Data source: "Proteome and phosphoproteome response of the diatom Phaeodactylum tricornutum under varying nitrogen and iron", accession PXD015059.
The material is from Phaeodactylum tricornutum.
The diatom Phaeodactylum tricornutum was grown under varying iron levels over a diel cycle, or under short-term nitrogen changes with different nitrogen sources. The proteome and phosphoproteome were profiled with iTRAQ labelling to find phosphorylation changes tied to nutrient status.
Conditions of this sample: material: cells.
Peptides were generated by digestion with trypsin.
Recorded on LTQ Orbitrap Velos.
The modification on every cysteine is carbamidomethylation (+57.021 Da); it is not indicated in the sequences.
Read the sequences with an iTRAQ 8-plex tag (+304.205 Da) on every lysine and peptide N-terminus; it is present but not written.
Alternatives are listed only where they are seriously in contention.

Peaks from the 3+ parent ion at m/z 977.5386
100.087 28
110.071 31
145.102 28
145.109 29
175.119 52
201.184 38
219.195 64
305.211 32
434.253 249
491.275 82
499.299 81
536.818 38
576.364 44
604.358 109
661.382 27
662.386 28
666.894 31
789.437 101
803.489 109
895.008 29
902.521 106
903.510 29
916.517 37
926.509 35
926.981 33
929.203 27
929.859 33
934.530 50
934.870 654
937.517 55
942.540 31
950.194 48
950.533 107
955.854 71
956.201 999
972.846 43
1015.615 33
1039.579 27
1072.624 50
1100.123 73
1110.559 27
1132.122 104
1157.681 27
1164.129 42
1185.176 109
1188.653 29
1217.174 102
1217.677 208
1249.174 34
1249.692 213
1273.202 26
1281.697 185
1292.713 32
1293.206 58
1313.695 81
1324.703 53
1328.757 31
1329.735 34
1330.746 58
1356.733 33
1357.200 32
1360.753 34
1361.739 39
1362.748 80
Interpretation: EGLGQIIGFIFFLEM[Oxidation]IM[Oxidation]RPIGGR
Posterior probability: 90%
PTMs: oxidation on M15 and oxidation on M17; Molecular formula: C128[13C]7H216N33[15N]O34S2; Calculated monoisotopic mass: 2929.5865 Da; Error: +2.6 ppm; Share of listed intensity explained: 45%; Bond coverage: 10 of 22; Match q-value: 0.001; Taxon: Phaeodactylum tricornutum; Neutral mass: 2929.594 Da
Marked peaks:
175.12: y1
305.21: tag ion
434.25: b1
491.28: b2
499.30: y5
576.36: a3
604.36: b3
661.38: b4
789.44: b5
902.52: b6
956.20: parent-CH4SO 3+
1015.62: b7
1072.62: b8
1132.12: y20-CH4SO 2+
1164.13: y20 2+
1217.17: y22-CH4SO 2+
1217.68: y22-CH4SO 2+ M+1
1249.17: y22 2+